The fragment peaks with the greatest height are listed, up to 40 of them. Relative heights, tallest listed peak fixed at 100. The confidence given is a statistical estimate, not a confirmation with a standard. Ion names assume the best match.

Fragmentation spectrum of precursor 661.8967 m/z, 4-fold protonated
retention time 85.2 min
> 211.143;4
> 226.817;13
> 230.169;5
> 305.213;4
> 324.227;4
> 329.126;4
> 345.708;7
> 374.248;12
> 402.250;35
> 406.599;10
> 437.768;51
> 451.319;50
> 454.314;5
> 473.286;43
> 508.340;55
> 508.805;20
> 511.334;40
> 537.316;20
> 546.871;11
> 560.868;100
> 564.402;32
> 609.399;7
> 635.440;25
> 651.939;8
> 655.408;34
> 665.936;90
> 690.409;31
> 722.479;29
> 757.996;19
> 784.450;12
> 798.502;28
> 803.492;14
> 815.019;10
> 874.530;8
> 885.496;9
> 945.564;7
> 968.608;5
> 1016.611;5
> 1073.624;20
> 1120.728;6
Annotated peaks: 451.319 [y1]; 508.340 [y2]; 655.408 [y3]; 784.450 [y4]; 885.496 [y5]; 454.314 [b3(2+)]; 511.334 [b4(2+)]; 1120.728 [b5]; 560.868 [b5(2+)]; 609.399 [b6(2+)]; 665.936 [b7(2+)]; 722.479 [b8(2+)]; 757.996 [b9(2+)]; 815.019 [b10(2+)]; 211.143 [int PL]; 324.227 [int PLL]; 305.213 [whole tag]
Potential peptides:
1. [+304.2071]-K[+304.2071]AVNVPLLANMTEFGK[+304.2071] (firm, 99%)
Modifications: a TMTpro tag on the N-terminus, a TMTpro tag on K1 and a TMTpro tag on K16 | Chemical formula: C102[13C]21H205N23[15N]6O31S | Monoisotopic mass: 2643.5604 Da | Intensity explained: 54% | Bond coverage: 13 of 15 | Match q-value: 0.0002 | Organism: Bdellovibrio bacteriovorus | Measured neutral mass: 2643.558 Da | Order not fixed by the main ion series: K1-V3
Apparently also in the isolation window: [+304.2071]-QSGILAAAGIYALK[+304.2071]/3 at m/z 662.08, with 564.402 [y2]; 635.440 [y3]; 690.409 [b4]; 798.502 [y4]; 803.492 [b5]; 874.530 [b6]; 945.564 [b7]; 968.608 [y6]; 1073.624 [b9]

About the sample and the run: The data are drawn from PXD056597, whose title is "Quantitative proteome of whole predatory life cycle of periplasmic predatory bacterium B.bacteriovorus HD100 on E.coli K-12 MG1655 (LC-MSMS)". The sample derives from Bdellovibrio bacteriovorus HD100. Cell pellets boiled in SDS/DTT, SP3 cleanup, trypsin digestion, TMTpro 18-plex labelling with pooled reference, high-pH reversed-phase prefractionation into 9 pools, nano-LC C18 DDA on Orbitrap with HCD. The sample: strain: HD100 and K-12 MG1655; material: cell pellet; genotype: wild type; medium: Ca/HEPES buffer. Proteins were digested with trypsin. The measurements were made on Orbitrap Fusion Lumos.